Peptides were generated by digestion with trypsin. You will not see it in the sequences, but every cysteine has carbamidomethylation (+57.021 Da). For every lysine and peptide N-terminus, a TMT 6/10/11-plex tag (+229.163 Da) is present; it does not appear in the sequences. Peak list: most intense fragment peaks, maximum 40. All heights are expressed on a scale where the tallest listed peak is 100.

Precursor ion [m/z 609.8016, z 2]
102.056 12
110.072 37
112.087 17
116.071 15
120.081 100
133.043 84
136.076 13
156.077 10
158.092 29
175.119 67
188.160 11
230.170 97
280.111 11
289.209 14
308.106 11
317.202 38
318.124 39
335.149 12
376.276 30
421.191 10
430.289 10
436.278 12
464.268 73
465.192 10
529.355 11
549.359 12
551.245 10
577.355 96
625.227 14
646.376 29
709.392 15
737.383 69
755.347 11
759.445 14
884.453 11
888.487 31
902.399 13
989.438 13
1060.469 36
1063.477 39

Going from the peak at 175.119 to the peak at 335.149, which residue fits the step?
A gap of 160.030 fits cysteine (C) with carbamidomethylation, residue mass 160.031.

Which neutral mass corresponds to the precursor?
Taking the proton mass 1.00728 off the m/z and then multiplying by 2 gives 1217.589 Da.

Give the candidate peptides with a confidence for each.
* SFLCFCR [0.99]

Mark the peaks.
112.087: imm R-NH3
120.081: imm F
133.043: imm C(cam)
158.092: y(1)-NH3
175.119: y(1)
230.170: tag ion
280.111: internal CF-CO
289.209: a(1)
308.106: internal CF
317.202: b(1)
318.124: y(2)-NH3
335.149: y(2)
421.191: internal FLC
436.278: a(2)
464.268: b(2)
465.192: y(3)-NH3
549.359: a(3)
577.355: b(3)
625.227: y(4)-NH3
709.392: a(4)
737.383: b(4)
884.453: b(5)
902.399: y(6)

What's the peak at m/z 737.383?
At m/z 737.383 the ion is b(4), which denotes the first 4 residues (SFLC), charge 1+.

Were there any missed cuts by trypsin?
None.

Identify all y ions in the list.
y1, y2 and y6.